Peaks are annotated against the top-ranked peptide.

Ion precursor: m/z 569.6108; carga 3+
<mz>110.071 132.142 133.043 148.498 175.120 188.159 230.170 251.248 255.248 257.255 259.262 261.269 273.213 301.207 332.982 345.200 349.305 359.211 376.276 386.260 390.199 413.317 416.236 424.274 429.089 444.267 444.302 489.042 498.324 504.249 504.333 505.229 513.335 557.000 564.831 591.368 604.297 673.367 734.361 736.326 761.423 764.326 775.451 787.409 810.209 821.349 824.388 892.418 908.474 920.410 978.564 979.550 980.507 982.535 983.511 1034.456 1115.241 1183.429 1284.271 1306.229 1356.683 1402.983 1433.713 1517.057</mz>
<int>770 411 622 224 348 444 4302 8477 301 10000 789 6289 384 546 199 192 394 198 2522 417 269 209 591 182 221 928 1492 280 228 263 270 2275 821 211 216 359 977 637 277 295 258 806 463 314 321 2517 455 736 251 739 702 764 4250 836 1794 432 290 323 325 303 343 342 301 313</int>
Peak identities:
- 376.28: y1
- 513.34: y2
- 673.37: y3
- 787.41: y4
- 390.20: b1
- 505.23: b2
- 604.30: b3
- 764.33: b4
- 821.35: b5
- 920.41: b6
- 1034.46: b7
- 892.42: a6
- 110.07: immonium H
- 133.04: immonium C(cam)
- 230.17: whole tag
Likeliest peptide: [TMT6plex]-C[Carbamidomethyl]DVC[Carbamidomethyl]GVNC[Carbamidomethyl]HK[TMT6plex]
Confidence: 0.99
Mods: a TMT 6/10/11-plex tag on the N-terminus, carbamidomethylation on C1, carbamidomethylation on C4, carbamidomethylation on C8 and a TMT 6/10/11-plex tag on K10; Calculated monoisotopic mass: 1705.8104 Da; Precursor mass error: +0.1 ppm; Bonds covered: 9 of 9; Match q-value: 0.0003; Protein match: protein kinase C (MGAL_10B011140, A0A8B6HM84); Species: Mytilus galloprovincialis; Neutral mass: 1705.811 Da; Stretches of unproven order: none

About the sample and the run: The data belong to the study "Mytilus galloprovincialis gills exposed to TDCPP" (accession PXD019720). The sample was obtained from Mytilus galloprovincialis. Sample conditions: run type: fraction series; material: gills; mixed conditions: control, solvent control (acetone) and TDCPP 10 µg/L at 7 and 28 days; extract: high pH reversed-phase peptide fraction; fraction: fraction 4. Proteolytic enzyme: trypsin. The data come from LTQ Orbitrap Elite.